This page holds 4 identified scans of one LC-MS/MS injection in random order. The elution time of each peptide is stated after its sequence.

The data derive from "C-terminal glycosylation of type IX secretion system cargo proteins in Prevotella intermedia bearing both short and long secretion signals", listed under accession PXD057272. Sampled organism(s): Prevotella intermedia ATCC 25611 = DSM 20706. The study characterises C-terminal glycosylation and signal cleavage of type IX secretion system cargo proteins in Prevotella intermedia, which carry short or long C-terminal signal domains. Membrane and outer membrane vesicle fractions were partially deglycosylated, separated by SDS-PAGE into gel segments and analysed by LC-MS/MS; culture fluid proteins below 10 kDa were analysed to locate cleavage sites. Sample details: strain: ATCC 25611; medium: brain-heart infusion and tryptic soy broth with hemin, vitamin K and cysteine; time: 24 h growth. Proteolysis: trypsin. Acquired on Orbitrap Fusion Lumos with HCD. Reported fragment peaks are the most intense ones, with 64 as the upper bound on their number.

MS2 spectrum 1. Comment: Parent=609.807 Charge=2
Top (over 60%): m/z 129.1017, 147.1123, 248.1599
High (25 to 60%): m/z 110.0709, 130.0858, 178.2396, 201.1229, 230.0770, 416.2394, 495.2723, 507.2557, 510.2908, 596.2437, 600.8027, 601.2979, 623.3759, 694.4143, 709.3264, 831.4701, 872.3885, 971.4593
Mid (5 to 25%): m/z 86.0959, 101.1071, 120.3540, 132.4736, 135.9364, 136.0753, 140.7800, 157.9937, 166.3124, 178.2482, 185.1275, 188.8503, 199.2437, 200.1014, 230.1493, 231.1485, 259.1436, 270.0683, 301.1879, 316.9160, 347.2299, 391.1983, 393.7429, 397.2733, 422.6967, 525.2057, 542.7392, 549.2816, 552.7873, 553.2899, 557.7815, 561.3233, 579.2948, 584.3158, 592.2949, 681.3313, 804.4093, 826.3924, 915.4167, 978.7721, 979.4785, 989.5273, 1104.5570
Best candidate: NN[+0.9840]GTHAIYVTK
Confidence: 98%
Runners-up: none
Fragment assignments: 86.0959 L/I immonium, 101.1071 K immonium, 110.0709 H immonium, 129.1017 y1-H2O, 130.0858 y1-NH3, 136.0753 Y immonium, 147.1123 y1, 185.1275 internal-AI, 201.1229 internal-VT, 230.0770 b2, 230.1493 y2-H2O, 248.1599 y2, 270.0683 b3-NH3, 347.2299 y3, 416.2394 y7²⁺, 495.2723 y9²⁺, 510.2908 y4, 525.2057 b5, 552.7873 y10²⁺, 553.2899 y10²⁺ iso1, 596.2437 b6, 600.8027 precursor-H2O²⁺, 601.2979 precursor-NH3²⁺, 623.3759 y5, 681.3313 a7, 694.4143 y6, 709.3264 b7, 831.4701 y7, 872.3885 b8, 971.4593 b9, 1104.5570 y10
Eluted at 23.0 min

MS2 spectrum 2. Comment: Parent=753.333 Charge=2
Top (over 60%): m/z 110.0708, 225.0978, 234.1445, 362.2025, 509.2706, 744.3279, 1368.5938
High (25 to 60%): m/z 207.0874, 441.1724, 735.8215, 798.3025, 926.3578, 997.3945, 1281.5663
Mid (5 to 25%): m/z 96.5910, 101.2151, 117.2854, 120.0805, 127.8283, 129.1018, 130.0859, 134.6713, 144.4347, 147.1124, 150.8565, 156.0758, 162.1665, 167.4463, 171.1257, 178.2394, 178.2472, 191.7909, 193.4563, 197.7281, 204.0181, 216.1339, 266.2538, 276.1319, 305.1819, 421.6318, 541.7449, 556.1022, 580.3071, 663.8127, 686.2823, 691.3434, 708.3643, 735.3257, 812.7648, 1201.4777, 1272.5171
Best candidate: HSTDNQDQAFGASK
Confidence: 99%
Runners-up: none
Fragment assignments: 110.0708 H immonium, 120.0805 F immonium, 129.1018 y1-H2O, 130.0859 y1-NH3, 147.1124 y1, 207.0874 b2-H2O, 216.1339 y2-H2O, 225.0978 b2, 234.1445 y2, 276.1319 internal-AFG, 305.1819 y3, 362.2025 y4, 441.1724 b4, 509.2706 y5, 580.3071 y6, 691.3434 y7-NH3, 708.3643 y7, 744.3279 precursor-H2O²⁺, 798.3025 b7, 926.3578 b8, 997.3945 b9, 1201.4777 b11, 1272.5171 b12, 1281.5663 y12, 1368.5938 y13
Eluted at 19.7 min

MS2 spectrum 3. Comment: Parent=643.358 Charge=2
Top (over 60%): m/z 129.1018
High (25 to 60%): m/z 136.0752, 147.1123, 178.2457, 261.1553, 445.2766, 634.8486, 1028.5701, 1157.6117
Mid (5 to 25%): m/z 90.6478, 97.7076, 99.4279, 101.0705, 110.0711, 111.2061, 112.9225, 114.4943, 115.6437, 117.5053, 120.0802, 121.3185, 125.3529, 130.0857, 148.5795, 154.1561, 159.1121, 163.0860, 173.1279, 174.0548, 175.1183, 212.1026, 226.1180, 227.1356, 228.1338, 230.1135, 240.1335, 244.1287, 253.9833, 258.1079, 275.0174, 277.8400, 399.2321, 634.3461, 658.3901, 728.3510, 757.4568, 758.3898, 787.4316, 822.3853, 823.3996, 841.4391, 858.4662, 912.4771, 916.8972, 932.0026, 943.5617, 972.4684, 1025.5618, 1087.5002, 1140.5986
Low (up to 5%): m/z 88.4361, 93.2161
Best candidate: KQ[+0.9840]GLANDIALNK
Confidence: 99%
Runners-up: none
Fragment assignments: 129.1018 y1-H2O, 130.0857 y1-NH3, 147.1123 y1, 240.1335 b2-H2O, 244.1287 y2-NH3, 261.1553 y2, 445.2766 y4, 634.3461 precursor-H2O²⁺, 634.8486 precursor-NH3²⁺, 728.3510 b7, 787.4316 y7, 841.4391 b8, 858.4662 y8, 912.4771 b9, 1025.5618 b10, 1028.5701 y10, 1157.6117 y11
Eluted at 30.4 min

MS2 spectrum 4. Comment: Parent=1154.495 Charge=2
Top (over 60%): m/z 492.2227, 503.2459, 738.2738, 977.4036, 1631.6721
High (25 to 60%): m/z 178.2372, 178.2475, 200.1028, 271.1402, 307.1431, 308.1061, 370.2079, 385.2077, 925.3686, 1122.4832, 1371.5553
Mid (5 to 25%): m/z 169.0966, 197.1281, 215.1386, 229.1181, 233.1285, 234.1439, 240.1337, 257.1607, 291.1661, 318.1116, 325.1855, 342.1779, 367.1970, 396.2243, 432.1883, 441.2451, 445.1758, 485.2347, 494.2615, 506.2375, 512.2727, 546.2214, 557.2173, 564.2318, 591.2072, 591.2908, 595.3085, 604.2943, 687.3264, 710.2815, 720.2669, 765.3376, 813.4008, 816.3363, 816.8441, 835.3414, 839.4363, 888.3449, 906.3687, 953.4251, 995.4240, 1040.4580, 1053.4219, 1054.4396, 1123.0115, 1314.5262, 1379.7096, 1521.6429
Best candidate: LDLTSM[+15.9949]PYGNFQC[+57.0215]C[+71.0371]VGQC[+57.0215]K
Confidence: 90%
Runners-up: none
Fragment assignments: 229.1181 b2, 307.1431 y2, 432.1883 internal-PYGN, 492.2227 y4, 512.2727 b5-H2O, 591.2908 y5, 765.3376 y6, 816.3363 y13²⁺, 816.8441 y13²⁺ iso1, 925.3686 y7, 1053.4219 y8, 1314.5262 y10, 1371.5553 y11, 1631.6721 y13
Eluted at 42.4 min